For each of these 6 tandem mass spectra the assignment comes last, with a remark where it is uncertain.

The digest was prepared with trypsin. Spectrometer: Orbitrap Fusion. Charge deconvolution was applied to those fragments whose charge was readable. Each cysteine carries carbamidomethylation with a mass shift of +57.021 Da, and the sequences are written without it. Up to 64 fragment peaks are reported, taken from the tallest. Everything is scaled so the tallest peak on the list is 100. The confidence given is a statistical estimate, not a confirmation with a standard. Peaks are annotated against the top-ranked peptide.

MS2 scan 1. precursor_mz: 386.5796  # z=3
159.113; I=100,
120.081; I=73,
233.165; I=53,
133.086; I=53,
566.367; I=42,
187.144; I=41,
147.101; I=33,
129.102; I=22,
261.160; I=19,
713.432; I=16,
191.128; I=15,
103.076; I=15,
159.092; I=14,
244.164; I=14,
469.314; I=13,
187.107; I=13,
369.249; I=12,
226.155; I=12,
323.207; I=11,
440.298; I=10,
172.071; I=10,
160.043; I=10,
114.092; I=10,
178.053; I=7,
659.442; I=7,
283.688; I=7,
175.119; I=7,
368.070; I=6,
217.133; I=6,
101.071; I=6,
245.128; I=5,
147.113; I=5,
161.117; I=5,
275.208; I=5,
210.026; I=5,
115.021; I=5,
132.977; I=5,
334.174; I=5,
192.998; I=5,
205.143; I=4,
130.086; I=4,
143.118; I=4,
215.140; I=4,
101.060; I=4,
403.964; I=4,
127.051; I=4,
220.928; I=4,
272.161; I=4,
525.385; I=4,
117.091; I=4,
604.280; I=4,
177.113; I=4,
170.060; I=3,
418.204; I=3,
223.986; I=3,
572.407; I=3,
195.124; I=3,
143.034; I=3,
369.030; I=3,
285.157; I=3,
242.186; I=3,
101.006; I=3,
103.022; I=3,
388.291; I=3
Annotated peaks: 187.144 [a2] | 129.102 [y1-H2O] | 244.164 [a3] | 659.442 [y6] | 147.113 [y1] | 275.208 [y2] | 130.086 [y1-NH3] | 215.140 [b2] | 272.161 [b3] | 388.291 [y3]
Proposed sequence: TLGNLSAILKK - 0.85
Backbone bonds with an ion: 6 of 10; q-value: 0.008; Neutral mass: 1156.717 Da; Order not fixed by the main ion series: T1-L2, N4-L5, S6-I8

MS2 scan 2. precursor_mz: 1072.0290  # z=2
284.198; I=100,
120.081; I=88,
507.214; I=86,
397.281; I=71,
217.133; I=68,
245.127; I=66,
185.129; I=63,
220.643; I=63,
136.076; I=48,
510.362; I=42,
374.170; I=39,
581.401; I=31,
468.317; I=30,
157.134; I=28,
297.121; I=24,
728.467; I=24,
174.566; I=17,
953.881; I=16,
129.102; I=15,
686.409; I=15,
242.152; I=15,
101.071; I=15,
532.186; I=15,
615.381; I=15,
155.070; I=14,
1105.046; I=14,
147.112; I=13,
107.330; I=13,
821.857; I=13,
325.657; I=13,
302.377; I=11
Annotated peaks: none
Proposed sequence: no peptide assigned
Neutral mass: 2142.043 Da

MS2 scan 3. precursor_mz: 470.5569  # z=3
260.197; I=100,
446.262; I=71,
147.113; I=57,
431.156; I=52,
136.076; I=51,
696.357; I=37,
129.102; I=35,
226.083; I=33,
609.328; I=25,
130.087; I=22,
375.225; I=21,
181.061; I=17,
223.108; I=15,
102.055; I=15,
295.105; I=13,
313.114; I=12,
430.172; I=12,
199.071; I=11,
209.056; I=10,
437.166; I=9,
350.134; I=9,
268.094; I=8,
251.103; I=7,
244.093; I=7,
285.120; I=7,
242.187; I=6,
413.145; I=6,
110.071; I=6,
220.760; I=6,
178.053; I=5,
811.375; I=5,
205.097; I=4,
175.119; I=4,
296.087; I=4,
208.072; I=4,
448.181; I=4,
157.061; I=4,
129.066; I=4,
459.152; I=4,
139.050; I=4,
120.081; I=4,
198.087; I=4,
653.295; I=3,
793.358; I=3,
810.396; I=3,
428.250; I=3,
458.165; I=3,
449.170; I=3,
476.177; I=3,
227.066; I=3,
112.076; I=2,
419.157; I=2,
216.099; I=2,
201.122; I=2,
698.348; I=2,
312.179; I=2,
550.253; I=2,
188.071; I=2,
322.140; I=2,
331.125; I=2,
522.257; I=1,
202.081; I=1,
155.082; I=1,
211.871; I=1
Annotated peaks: none
Proposed sequence: unknown
Neutral mass: 1408.649 Da

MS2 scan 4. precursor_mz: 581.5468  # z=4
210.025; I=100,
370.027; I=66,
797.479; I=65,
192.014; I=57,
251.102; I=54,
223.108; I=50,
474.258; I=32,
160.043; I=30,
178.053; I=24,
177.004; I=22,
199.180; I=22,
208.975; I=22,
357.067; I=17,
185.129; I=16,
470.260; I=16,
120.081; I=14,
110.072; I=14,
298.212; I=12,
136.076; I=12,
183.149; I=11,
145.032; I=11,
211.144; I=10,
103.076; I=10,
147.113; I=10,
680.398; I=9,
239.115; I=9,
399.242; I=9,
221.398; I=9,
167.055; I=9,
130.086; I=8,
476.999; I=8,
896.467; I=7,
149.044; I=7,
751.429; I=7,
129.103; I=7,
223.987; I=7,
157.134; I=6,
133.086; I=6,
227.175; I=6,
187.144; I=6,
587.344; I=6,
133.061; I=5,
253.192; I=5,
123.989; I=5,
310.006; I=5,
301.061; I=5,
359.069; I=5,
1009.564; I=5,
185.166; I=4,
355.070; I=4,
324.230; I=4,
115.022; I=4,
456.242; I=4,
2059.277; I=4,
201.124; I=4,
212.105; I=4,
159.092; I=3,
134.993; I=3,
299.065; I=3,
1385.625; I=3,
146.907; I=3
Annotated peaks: none
Proposed sequence: not identified
Neutral mass: 2322.158 Da

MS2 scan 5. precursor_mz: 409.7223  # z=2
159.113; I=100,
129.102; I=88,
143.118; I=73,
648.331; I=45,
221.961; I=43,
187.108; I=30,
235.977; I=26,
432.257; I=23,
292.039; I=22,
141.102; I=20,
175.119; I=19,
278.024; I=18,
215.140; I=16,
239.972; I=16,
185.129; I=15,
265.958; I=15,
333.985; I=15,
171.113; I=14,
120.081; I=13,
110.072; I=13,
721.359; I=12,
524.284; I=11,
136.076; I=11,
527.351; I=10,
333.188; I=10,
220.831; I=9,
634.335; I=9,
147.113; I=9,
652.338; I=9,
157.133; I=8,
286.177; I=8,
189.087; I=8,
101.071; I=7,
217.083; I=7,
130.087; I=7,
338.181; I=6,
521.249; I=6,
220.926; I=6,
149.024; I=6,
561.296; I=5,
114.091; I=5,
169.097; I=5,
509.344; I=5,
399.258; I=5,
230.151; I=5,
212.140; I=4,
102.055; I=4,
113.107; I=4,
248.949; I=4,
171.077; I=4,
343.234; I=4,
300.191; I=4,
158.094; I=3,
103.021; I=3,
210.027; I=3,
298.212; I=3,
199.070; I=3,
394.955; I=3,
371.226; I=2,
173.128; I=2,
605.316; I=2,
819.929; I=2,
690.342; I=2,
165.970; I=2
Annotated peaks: 143.118 [a2] | 648.331 [y6] | 432.257 [y4] | 175.119 [y1] | 171.113 [b2] | 333.188 [y3] | 561.296 [y5] | 230.151 [a3] | 102.055 [immonium E] | 158.094 [y1-NH3]
Proposed sequence: GLSEVSAR - 0.85
Backbone bonds with an ion: 5 of 7; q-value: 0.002; Neutral mass: 817.430 Da; Order not fixed by the main ion series: G1-L2, S6-A7

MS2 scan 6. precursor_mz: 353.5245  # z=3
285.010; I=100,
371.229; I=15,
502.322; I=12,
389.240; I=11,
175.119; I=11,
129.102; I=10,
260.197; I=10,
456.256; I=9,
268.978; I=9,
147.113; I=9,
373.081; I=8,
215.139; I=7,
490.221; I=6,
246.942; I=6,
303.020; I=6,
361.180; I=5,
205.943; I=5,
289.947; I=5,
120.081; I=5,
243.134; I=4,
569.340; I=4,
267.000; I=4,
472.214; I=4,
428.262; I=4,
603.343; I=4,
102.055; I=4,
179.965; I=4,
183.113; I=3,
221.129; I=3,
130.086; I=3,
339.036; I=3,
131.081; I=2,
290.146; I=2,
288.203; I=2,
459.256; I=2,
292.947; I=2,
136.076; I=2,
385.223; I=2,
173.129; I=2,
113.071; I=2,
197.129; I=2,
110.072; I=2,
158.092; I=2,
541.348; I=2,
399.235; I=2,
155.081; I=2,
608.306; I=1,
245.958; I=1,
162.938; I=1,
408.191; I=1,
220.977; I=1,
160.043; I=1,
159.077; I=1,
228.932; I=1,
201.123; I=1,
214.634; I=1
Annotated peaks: 175.119 [y1] | 456.256 [b4] | 490.221 [y4] | 361.180 [y3] | 120.081 [b2-NH3^2] | 569.340 [b5] | 472.214 [y4-H2O] | 428.262 [a4] | 102.055 [immonium E] | 290.146 [y2] | 385.223 [b3] | 158.092 [y1-NH3] | 541.348 [a5]
Proposed sequence: VREALEADR - 0.90
Backbone bonds with an ion: 6 of 8; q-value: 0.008; Neutral mass: 1057.552 Da; Order not fixed by the main ion series: V1-E3